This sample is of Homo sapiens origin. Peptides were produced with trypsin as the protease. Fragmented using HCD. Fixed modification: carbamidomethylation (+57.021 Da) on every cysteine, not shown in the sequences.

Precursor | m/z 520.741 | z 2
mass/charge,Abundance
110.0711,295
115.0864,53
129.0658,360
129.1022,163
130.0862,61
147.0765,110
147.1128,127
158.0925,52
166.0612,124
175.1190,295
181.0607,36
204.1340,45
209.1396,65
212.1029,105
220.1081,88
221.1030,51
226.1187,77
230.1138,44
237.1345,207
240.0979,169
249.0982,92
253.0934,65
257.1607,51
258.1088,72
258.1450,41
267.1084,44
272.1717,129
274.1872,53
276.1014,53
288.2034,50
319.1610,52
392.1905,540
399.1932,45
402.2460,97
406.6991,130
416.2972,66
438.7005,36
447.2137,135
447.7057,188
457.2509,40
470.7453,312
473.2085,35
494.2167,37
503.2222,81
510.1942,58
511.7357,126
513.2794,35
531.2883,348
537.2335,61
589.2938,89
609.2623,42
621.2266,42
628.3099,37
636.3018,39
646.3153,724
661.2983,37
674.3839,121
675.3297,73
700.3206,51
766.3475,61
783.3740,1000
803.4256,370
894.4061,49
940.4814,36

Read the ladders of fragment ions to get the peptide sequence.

The precursor m/z of 520.741 at charge 2+ translates to a neutral mass of 1039.467 Da.

For the y series, read from the C-terminus and start from water plus a proton (19.018):
y1 175.1190: +156.1012 = R
y2 274.1872: +99.0682 = V
y3 402.2460: +128.0588 = Q
y4 531.2883: +129.0423 = E
y5 646.3153: +115.0270 = D
y6 783.3740: +137.0587 = H
Remainder from the last y ion to MH+: 257.10 = tentatively A + W, or C(+57.02) + P, or E + Q, order unknown

b ladder (N-terminus first), start = proton (1.007):
b2 258.1088: +257.1015 = tentatively A + W, or C(+57.02) + P, or E + Q, order unknown
b4 510.1942: +252.0854 = tentatively D + H, order unknown

Partial sequence: {257.1015}HDEQVR.

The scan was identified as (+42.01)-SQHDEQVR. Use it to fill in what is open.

257.1015: (+42.01)-SQ, 257.101 by calculation
The whole peptide comes to 1039.468 Da, against 1039.467 measured.

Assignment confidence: 99%
Labelled peaks: Imm-H = 110.0711; y1-NH3 = 158.0925; y1 = 175.1190; a2 = 230.1138; b2-H2O = 240.0979; int(HD) = 253.0934; y2-NH3 = 257.1607; b2 = 258.1088; y2 = 274.1872; y6²⁺ = 392.1905; y3 = 402.2460; y7-H2O²⁺ = 447.2137; y7-NH3²⁺ = 447.7057; b4 = 510.1942; parent-H2O²⁺ = 511.7357; y4-H2O = 513.2794; y4 = 531.2883; b5-H2O = 621.2266; y5-H2O = 628.3099; y5 = 646.3153; y6-NH3 = 766.3475; y6 = 783.3740; y7-NH3 = 894.4061